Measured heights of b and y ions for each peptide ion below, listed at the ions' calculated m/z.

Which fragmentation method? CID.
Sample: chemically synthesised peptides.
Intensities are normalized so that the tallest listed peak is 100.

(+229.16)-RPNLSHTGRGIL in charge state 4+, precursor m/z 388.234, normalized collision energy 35
132.1019 5 y1
193.6393 2 b1++
229.6579 1 y4++
302.2074 1 y3
308.6925 9 y6++
312.1855 9 b6+++
318.5224 2 y9+++
345.8681 3 b7+++
355.7292 100 b4++
364.8752 6 b8+++
377.2219 35 y7++
399.2452 6 b5++
420.7379 4 y8++
435.9161 5 b10+++
458.3085 26 y4
467.7747 37 b6++
473.6108 32 b11+++
477.2800 9 y9++
515.3300 11 y5
534.3015 17 y10++
616.3777 14 y6

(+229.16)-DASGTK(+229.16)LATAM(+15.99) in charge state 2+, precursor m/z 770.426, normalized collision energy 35
338.1380 1 y3
345.1971 28 b1
409.1751 1 y4
416.2343 7 b2
503.2663 7 b3
509.8003 21 b6++
522.2592 2 y5
560.2878 6 b4
566.3423 26 b7++
601.8609 88 b8++
652.3847 100 b9++
661.3354 7 b5
687.9033 93 b10++
879.5171 4 y6
980.5648 2 y7
1018.5933 7 b6
1037.5863 5 y8
1124.6183 6 y9
1131.6774 18 b7
1195.6554 16 y10
1202.7145 9 b8
1303.7622 3 b9
1374.7993 1 b10

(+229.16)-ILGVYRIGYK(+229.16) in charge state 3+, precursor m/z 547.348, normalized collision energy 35
270.1732 1 y2++
343.2543 22 b1
376.2757 27 y1
433.2765 4 y5++
456.3383 13 b2
466.3000 39 b6++
513.3598 18 b3
514.8082 14 y6++
522.8420 3 b7++
539.3391 15 y2
551.3527 2 b8++
564.3423 3 y7++
592.8531 36 y8++
596.3605 68 y3
612.4282 51 b4
632.8844 14 b9++
649.3951 100 y9++
709.4446 45 y4
775.4915 11 b5
865.5457 1 y5
1028.6090 3 y6
1184.6989 1 y8

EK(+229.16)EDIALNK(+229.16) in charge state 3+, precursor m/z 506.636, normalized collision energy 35
302.2050 12 y3++
337.7236 8 y4++
376.2757 29 y1
394.2656 8 y5++
422.7343 17 b5++
451.7791 4 y6++
458.2529 50 b6++
487.3078 25 b2
490.3187 100 y2
514.7949 38 b7++
516.3004 8 y7++
571.8163 12 b8++
603.4027 25 y3
616.3503 8 b3
674.4398 12 y4
694.9293 4 y8++
731.3773 8 b4
844.4614 8 b5
915.4985 8 b6

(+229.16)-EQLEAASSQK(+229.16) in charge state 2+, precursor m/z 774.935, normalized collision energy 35
359.2128 30 b1
375.2214 4 y5++
376.2757 39 y1
410.7399 4 y6++
475.2612 7 y7++
487.2714 46 b2
504.3343 20 y2
531.8033 2 y8++
591.3663 32 y3
600.3555 36 b3
678.3984 70 y4
729.3980 100 b4
749.4355 75 y5
800.4351 46 b5
820.4726 62 y6
871.4723 41 b6
949.5152 57 y7
958.5043 18 b7
1045.5364 4 b8
1062.5992 30 y8
1173.5948 29 b9
1190.6578 21 y9

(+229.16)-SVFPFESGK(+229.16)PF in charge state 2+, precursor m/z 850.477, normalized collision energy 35
317.2022 13 b1
416.2707 24 b2
563.3391 36 b3
569.3107 1 y8++
620.3969 2 y3
642.8449 2 y9++
660.3918 2 b4
677.4184 6 y4
692.3792 2 y10++
719.4108 100 b9++
764.4504 17 y5
767.9371 3 b10++
807.4603 7 b5
893.4930 4 y6
936.5028 13 b6
1023.5349 7 b7
1040.5614 4 y7
1080.5563 2 b8
1137.6141 47 y8
1284.6826 16 y9
1383.7510 5 y10
1437.8142 2 b9

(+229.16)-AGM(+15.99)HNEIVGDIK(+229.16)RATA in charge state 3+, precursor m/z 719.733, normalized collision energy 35
301.2073 10 b1
378.6866 10 b5++
443.2079 30 b6++
444.7950 100 y6++
499.7500 20 b7++
502.3085 10 y7++
580.3535 10 y9++
635.3084 10 b10++
636.8955 40 y10++
642.3231 10 b4
701.4168 10 y11++
758.4382 30 y12++
826.9677 40 y13++
885.4086 20 b6
888.5828 20 y6
928.9962 20 y15++
1060.6312 20 y8
1159.6996 20 y9
1269.6095 30 b10

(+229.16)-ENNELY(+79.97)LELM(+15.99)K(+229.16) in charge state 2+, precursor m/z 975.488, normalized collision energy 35
359.2128 36 b1
376.2757 92 y1
473.2557 36 b2
523.3112 23 y2
561.2794 2 y6++
587.2986 41 b3
617.8214 9 y7++
636.3952 48 y3
716.3412 100 b4
739.3642 4 y9++
765.4378 37 y4
796.3857 1 y10++
829.4253 52 b5
878.5219 60 y5
1072.4550 55 b6
1121.5515 33 y6
1185.5391 48 b7
1234.6356 63 y7
1314.5817 91 b8
1363.6782 5 y8
1427.6656 65 b9
1477.7211 20 y9
1574.7010 38 b10
1591.7640 26 y10